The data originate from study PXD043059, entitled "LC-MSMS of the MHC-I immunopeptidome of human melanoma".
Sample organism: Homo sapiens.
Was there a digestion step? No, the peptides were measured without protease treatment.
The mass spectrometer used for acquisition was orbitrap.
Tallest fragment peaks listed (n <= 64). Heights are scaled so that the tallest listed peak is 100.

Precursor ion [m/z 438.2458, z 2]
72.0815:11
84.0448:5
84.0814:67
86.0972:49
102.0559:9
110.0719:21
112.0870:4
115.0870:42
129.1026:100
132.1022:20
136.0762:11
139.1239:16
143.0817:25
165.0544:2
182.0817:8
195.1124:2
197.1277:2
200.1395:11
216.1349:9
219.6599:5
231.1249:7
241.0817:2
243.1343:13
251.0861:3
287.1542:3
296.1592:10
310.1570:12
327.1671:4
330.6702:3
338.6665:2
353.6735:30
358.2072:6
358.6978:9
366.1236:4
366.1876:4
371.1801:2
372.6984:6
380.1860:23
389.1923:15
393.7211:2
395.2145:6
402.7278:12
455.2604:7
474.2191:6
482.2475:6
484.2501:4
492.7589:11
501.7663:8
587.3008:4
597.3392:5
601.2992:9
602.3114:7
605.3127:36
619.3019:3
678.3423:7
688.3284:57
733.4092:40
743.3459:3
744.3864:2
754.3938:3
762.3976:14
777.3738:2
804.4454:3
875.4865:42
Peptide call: AAKSKEEL
Assignment confidence: high
Theoretical neutral mass: 874.4760 Da
Intensity explained: 46%
Backbone bonds with an ion: 5 of 7
Protein match: Bromodomain-containing protein 3 (BRD3, Q15059)
Taxon: Homo sapiens
Fragment annotation:
72.0815:11 = unknown
84.0448:5 = imm E-H2O
84.0814:67 = imm K-NH3
86.0972:49 = imm L/I
102.0559:9 = imm E
110.0719:21 = unknown
112.0870:4 = unknown
115.0870:42 = a2
129.1026:100 = unknown
132.1022:20 = y1
136.0762:11 = unknown
139.1239:16 = unknown
143.0817:25 = b2
165.0544:2 = unknown
182.0817:8 = unknown
195.1124:2 = unknown
197.1277:2 = unknown
200.1395:11 = unknown
216.1349:9 = unknown
219.6599:5 = unknown
231.1249:7 = unknown
241.0817:2 = unknown
243.1343:13 = y2-H2O
251.0861:3 = unknown
287.1542:3 = unknown
296.1592:10 = unknown
310.1570:12 = unknown
327.1671:4 = unknown
330.6702:3 = unknown
338.6665:2 = unknown
353.6735:30 = unknown
358.2072:6 = b4
358.6978:9 = y6-NH3^2
366.1236:4 = unknown
366.1876:4 = unknown
371.1801:2 = unknown
372.6984:6 = b7^2
380.1860:23 = unknown
389.1923:15 = unknown
393.7211:2 = y7-H2O^2
395.2145:6 = unknown
402.7278:12 = y7^2
455.2604:7 = unknown
474.2191:6 = internal SKEE
482.2475:6 = unknown
484.2501:4 = unknown
492.7589:11 = unknown
501.7663:8 = unknown
587.3008:4 = y5-H2O
597.3392:5 = b6-H2O
601.2992:9 = unknown
602.3114:7 = unknown
605.3127:36 = y5
619.3019:3 = unknown
678.3423:7 = unknown
688.3284:57 = unknown
733.4092:40 = y6
743.3459:3 = unknown
744.3864:2 = b7
754.3938:3 = unknown
762.3976:14 = unknown
777.3738:2 = unknown
804.4454:3 = y7
875.4865:42 = p